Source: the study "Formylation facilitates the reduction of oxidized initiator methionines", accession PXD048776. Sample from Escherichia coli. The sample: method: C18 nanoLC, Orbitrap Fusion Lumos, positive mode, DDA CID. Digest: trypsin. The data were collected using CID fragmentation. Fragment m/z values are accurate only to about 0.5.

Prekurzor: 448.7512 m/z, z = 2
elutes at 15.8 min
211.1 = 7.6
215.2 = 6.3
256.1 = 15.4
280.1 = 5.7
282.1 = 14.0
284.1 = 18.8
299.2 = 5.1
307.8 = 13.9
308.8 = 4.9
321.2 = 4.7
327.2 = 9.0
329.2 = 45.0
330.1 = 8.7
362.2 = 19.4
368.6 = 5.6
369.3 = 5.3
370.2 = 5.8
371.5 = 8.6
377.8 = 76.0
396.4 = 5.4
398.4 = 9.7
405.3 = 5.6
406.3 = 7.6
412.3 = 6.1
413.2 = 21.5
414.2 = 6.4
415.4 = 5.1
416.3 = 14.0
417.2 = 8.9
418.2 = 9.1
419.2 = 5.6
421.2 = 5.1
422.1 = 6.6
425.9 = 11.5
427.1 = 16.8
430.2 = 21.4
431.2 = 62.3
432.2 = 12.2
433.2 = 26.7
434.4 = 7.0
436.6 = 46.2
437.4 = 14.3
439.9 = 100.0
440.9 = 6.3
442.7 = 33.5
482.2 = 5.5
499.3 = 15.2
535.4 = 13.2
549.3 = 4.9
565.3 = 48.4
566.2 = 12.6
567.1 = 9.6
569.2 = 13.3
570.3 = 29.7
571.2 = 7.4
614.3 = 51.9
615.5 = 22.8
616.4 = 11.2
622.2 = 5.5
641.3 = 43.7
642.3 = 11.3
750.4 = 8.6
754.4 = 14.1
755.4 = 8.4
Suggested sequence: AALAAHSQK
Assignment confidence: secure
Modified residues: none
Molecular formula: C38H65N13O12
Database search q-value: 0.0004
Observed mass: 895.488 Da
Ions assigned:
362.2 → y3
499.3 → y4
570.3 → y5
641.3 → y6
321.2 → y6(2+)
754.4 → y7
377.8 → y7(2+)
413.2 → y8(2+)
256.1 → b3
327.2 → b4
535.4 → b6
622.2 → b7
750.4 → b8
482.2 → y4-NH3
299.2 → a4
439.9 → prec-H2O(2+)
571.2 → y5 isotope
642.3 → y6 isotope
755.4 → y7 isotope